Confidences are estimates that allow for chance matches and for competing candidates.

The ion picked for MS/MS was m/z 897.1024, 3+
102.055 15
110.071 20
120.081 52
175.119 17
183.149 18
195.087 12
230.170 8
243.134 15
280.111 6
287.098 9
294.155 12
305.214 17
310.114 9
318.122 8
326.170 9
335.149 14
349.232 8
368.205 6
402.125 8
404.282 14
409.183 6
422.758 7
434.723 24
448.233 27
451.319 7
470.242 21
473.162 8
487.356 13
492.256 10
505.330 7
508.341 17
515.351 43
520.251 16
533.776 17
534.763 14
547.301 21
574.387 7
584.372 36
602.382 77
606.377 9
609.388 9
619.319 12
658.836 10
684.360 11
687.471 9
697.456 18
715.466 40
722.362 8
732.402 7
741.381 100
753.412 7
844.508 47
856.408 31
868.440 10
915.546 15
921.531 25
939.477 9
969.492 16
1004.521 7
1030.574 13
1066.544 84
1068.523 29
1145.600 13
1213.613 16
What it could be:
* (+304.21)-PLSIEADDNGC(+57.02)FPLDGHVLC(+57.02)R: 0.99
Mods: a TMTpro tag on the N-terminus, carbamidomethylation on C11 and carbamidomethylation on C20
Elemental formula: C109[13C]7H182N30[15N]2O37S2
Calculated monoisotopic mass: 2688.2961 Da
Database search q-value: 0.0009
Protein match: Zyxin (ZYX, Q15942)
Residues: 543-563
Taxon: Homo sapiens
Precursor neutral mass: 2688.285 Da
Order not fixed by the main ion series: P1-L2, N9-C11
Annotated peaks:
102.055	imm. E
110.071	imm. H
120.081	imm. F
175.119	y1
195.087	int GH
243.134	int IE
287.098	int DNG
294.155	int GHV
305.214	whole tag
310.114	int DGH
318.122	y2-NH3
326.170	int PLD
335.149	y2
402.125	int DDNG
409.183	int DGHV
448.233	y3
487.356	a2
515.351	b2
520.251	int PLDGH
533.776	y9++
547.301	y4
574.387	a3
584.372	b3-H2O
602.382	b3
619.319	int PLDGHV
684.360	y5
687.471	a4
697.456	b4-H2O
715.466	b4
741.381	y6
844.508	b5
856.408	y7
915.546	b6
969.492	y8
1030.574	b7
1066.544	y9
1145.600	b8
1213.613	y10

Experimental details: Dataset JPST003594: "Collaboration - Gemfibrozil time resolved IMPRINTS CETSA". Organism of origin: Homo sapiens. Sample details: strain: PC3; fraction: 8. Proteolysis was carried out with trypsin. MS/MS on Q Exactive, fragmentation by HCD.